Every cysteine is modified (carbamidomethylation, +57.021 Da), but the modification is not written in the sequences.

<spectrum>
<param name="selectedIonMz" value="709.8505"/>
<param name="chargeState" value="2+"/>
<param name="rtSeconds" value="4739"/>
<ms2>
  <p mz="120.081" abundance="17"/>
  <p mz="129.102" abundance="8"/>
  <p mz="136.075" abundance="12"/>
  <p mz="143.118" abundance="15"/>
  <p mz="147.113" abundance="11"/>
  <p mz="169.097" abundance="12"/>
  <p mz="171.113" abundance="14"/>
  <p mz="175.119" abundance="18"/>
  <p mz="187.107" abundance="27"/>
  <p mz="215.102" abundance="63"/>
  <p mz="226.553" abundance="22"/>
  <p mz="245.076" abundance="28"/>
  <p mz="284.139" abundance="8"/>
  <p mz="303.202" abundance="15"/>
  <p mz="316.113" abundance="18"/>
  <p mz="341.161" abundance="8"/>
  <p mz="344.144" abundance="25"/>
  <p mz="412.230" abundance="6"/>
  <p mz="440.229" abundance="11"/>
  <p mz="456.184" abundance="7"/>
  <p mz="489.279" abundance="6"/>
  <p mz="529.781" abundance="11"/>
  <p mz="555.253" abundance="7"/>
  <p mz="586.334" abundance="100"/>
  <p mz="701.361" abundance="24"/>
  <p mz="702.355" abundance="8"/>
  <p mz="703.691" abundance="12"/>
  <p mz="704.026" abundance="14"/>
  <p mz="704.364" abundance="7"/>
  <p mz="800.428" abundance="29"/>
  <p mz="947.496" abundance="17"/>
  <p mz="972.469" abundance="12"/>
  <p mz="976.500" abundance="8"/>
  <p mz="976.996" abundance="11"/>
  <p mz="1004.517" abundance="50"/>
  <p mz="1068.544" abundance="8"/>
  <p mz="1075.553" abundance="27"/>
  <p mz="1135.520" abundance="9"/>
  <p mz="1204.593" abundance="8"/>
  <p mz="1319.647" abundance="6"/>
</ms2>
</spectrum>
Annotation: [(120.081, "F immonium"), (129.102, "y1-H2O"), (147.113, "y1"), (187.107, "a2"), (215.102, "b2"), (245.076, "internal DE"), (284.139, "internal PW"), (303.202, "y3"), (316.113, "internal DEA"), (341.161, "internal PWG"), (344.144, "b3"), (440.229, "internal PWGV"), (456.184, "internal DPWG"), (489.279, "y4"), (586.334, "y5"), (701.361, "y6"), (800.428, "y7"), (947.496, "y8"), (1004.517, "y9"), (1075.553, "y10"), (1204.593, "y11")]
Assignment: VDEAGFVDPWGVK
Confidence in the match: 99%
Calculated mass: 1417.6878 Da
Error: -0.9 ppm
Bond coverage: 10 of 12
Source protein: Uncharacterized protein (Ferpe_1343, H9UD27)
Protein positions: 780-792
Organism: Fervidobacterium pennivorans
Residues whose order the peaks leave open: V1-D2, G11-V12

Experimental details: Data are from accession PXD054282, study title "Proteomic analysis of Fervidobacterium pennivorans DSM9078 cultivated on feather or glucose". Organism: Fervidobacterium pennivorans DSM 9078. Conditions of this sample: strain: DSM 9078; genome: CP003260. Cleaved with trypsin. The measurements were made on Orbitrap Exploris 480.